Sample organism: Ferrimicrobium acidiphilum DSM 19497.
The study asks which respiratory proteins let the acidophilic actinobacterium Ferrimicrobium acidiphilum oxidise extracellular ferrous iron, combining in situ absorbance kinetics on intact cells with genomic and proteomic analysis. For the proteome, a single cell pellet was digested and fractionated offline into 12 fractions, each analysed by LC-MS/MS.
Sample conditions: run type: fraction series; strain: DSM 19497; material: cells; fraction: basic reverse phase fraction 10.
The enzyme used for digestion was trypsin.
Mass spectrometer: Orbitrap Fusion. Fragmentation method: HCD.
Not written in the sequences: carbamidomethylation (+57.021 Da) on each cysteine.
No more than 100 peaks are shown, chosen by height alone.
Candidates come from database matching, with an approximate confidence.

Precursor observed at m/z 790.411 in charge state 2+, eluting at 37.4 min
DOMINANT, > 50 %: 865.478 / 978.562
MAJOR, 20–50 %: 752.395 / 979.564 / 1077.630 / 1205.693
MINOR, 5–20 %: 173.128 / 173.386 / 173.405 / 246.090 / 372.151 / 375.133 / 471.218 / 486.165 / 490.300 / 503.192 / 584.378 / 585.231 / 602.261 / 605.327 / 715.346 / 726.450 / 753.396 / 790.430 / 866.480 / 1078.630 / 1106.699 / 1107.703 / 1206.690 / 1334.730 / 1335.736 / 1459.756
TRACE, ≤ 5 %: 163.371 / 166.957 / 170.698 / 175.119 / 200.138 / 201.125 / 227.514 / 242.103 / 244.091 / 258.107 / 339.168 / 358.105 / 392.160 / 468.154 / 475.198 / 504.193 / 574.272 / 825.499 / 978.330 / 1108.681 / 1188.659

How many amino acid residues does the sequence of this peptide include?
Residue count: 13.

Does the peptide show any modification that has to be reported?
None.

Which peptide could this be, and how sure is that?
{"MNEQVIIFDTTLR": "near certain"}

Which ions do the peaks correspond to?
175.119,y1
244.091,NE internal
246.090,b2
258.107,EQ internal
358.105,b3-NH3
372.151,NEQ internal
375.133,b3
471.218,NEQV internal
475.198,a4
486.165,b4-NH3
490.300,y4
503.192,b4
504.193,b4 13C
585.231,b5-NH3
602.261,b5
605.327,y5
715.346,b6
752.395,y6
753.396,y6 13C
865.478,y7
866.480,y7 13C
978.562,y8
979.564,y8 13C
1077.630,y9
1078.630,y9 13C
1188.659,y10-NH3
1205.693,y10
1206.690,y10 13C
1334.730,y11
1335.736,y11 13C